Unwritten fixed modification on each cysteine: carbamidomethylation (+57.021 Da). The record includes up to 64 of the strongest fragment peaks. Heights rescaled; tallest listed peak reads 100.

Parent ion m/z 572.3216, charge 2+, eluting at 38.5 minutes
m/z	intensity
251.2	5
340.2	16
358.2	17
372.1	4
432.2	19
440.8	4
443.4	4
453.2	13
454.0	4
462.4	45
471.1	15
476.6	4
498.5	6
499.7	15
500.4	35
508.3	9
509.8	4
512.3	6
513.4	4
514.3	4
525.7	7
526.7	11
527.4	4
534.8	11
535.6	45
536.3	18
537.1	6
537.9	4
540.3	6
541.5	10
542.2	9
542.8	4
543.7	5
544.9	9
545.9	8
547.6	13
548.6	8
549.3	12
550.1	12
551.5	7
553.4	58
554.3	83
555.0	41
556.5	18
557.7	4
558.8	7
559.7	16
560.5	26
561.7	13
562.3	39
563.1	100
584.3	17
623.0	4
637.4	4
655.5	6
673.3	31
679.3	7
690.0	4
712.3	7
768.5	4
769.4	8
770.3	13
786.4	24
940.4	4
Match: GYHLLKPMGK [strong, 90%]
Modified residues: none; Chemical formula: C53H86N14O12S; Residues whose order the peaks leave open: G1-Y2, P7-M8, G9-K10
Explained peaks:
- y4, 432.2
- y5, 560.5
- y6, 673.3
- y7, 786.4
- y8(2+), 462.4
- b3, 358.2
- b4, 471.1
- b5, 584.3
- b6, 712.3
- b8, 940.4
- y7-H2O, 768.5
- y7-NH3, 769.4
- b3-H2O, 340.2
- b4-H2O, 453.2
- parent-H2O(2+), 563.1
- b4-H2O 13C, 454.0
- y5 13C, 561.7

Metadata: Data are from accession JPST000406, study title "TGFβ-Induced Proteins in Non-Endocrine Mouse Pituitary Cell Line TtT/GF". The material is from Mus musculus. Recorded for this sample: strain: TtT/GF; material: cultured cells; silac mix: vehicle (light) and TGFβ (heavy); fraction: fraction 24. The proteins were cleaved with trypsin. Instrument used: LTQ Orbitrap. Fragments were measured at unit resolution, so match them within 0.5 m/z.